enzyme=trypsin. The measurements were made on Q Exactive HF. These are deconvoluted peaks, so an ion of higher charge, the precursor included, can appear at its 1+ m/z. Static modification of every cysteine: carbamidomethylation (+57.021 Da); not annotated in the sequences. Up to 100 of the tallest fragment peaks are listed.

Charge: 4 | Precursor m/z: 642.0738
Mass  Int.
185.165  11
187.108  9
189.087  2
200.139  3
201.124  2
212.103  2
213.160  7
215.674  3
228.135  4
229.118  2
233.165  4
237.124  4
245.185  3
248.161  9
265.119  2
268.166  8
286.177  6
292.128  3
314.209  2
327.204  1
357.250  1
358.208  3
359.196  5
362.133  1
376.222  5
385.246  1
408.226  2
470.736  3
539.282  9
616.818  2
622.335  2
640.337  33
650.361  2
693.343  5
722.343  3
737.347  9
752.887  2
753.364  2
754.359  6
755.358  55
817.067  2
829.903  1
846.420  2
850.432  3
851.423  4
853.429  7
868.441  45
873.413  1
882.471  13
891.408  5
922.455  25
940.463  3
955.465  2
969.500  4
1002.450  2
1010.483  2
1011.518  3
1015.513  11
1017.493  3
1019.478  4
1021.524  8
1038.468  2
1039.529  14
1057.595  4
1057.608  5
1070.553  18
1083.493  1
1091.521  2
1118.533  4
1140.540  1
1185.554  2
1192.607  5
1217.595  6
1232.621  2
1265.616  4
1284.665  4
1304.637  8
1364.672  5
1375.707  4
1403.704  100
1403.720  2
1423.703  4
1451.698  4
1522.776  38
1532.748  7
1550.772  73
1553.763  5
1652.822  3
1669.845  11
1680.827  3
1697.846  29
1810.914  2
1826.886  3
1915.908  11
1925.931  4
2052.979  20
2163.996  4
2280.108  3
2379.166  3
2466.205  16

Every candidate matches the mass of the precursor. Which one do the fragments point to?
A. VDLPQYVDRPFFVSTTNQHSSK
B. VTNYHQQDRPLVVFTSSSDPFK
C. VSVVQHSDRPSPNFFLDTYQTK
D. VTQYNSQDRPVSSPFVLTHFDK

Option C.

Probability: 99%
Interpreted peaks:
1403.704  b13
1550.772  b14
755.358  y6
868.441  y7
1522.776  a14
640.337  y5
1697.846  b15
2052.979  y17
2466.205  y21
1015.513  y8
1915.908  y16
1669.845  a15
539.282  y4
187.108  b2
737.347  y6-H2O
248.161  y2
268.166  b3-H2O
1532.748  b14-H2O
286.177  b3
693.343  b13-H2O++
376.222  y3
359.196  y3-NH3
1192.607  b11
1375.707  a13
237.124  internal TY-CO
2163.996  y18-NH3
1925.931  b17
228.135  internal VQ
851.423  y7-NH3
358.208  y3-H2O
2379.166  y20
1680.827  b15-NH3
292.128  internal YQ
850.432  y7-H2O
2280.108  y19
722.343  y12-NH3++
200.139  internal VQ-CO
201.124  internal LD-CO
229.118  internal LD
265.119  internal TY
650.361  b6
408.226  internal FFL
212.103  internal PN
1810.914  b16
357.250  a4
327.204  internal VVQ
385.246  b4